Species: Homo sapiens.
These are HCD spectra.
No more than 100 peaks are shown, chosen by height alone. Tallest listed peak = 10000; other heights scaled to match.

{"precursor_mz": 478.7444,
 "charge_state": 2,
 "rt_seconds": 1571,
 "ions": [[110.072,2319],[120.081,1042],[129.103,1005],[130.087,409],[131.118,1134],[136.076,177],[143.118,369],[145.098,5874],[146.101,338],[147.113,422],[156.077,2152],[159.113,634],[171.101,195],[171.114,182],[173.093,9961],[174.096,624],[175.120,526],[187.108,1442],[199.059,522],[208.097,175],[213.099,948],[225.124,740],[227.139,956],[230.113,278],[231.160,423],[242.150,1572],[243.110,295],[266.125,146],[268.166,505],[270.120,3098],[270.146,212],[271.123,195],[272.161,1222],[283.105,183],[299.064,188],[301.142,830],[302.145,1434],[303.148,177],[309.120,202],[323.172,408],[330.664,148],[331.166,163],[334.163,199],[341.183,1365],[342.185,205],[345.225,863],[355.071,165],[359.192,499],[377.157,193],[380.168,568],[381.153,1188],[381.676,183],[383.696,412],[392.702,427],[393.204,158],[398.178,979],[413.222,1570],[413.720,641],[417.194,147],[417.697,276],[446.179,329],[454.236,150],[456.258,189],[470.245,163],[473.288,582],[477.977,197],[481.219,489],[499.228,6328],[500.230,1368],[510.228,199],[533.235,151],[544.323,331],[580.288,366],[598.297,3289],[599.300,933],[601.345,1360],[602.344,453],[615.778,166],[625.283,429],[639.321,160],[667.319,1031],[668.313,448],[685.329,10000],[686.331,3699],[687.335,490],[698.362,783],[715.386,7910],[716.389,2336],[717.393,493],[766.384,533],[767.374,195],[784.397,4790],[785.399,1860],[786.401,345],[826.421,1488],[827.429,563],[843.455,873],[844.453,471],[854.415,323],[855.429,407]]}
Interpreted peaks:
- 156.077: y1 +H
- 213.099: y2 +G
- 270.120: y3 +G
- 398.178: y4 +Q
- 499.228: y5 +T
- 598.297: y6 +V
- 685.329: y7 +S
- 784.397: y8 +V
- 392.702: y8++
- 855.429: y9 +A
- 173.093: b2 +TA
- 272.161: b3 +V
- 359.192: b4 +S
- 380.168: y4-H2O
- 381.153: y4-NH3
- 481.219: y5-H2O
- 580.288: y6-H2O
- 667.319: y7-H2O
- 334.163: y7-H2O++
- 766.384: y8-H2O
- 767.374: y8-NH3
- 383.696: y8-H2O++
- 341.183: b4-H2O
- 145.098: a2
- 143.118: int(AV-CO)
- 159.113: int(VS-CO)
- 171.114: int(AV)
- 187.108: int(VS)
- 230.113: int(TQ)
- 243.110: int(QGG)
- 110.072: imm. H
- 146.101: a2 13C
- 174.096: b2 13C
- 271.123: y3 13C
- 342.185: b4-H2O 13C
- 393.204: y8++ 13C
- 500.230: y5 13C
- 599.300: y6 13C
- 686.331: y7 13C
- 687.335: y7 13C2
- 785.399: y8 13C
- 786.401: y8 13C2
Peptide: TAVSVTQGGH
How sure: confident, 99%
Modified residues: none; Elemental formula: C39H65N13O15; Error: +2.0 ppm; Backbone bonds with an ion: 9 of 9; From protein: Pre-B-cell leukemia transcription factor 2 (PBX2, P40425); Organism: Homo sapiens; Stretches of unproven order: none